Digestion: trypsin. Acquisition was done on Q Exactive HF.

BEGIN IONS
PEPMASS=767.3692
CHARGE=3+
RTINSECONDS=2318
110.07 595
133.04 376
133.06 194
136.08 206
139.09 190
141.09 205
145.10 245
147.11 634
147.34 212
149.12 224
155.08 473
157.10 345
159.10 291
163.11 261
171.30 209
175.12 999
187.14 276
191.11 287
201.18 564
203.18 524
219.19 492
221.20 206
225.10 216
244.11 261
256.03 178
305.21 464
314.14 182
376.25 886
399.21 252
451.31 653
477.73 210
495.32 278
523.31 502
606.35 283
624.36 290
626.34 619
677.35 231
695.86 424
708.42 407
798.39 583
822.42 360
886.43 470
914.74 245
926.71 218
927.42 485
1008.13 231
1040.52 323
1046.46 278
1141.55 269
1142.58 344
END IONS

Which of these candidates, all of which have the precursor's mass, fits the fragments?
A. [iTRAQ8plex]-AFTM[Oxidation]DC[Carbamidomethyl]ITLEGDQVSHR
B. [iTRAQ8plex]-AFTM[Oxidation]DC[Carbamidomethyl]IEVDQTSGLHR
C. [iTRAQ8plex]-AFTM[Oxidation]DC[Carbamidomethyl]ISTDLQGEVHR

Choice A, [iTRAQ8plex]-AFTM[Oxidation]DC[Carbamidomethyl]ITLEGDQVSHR.

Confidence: 0.99
Peaks accounted for:
y(1)+	175.12
b(1)+	376.25
y(5)+	626.34
imm H	110.07
y(7)+	798.39
b(2)+	523.31
y(8)+	927.42
b(5)+	886.43
imm C(cam)	133.04
y(9)+	1040.52
b(3)+	624.36
y(3)-H2O++	191.11
b(3)-H2O+	606.35
b(6)+	1046.46
a(2)+	495.32
y(10)+	1141.55
y(3)+	399.21
internal SH	225.10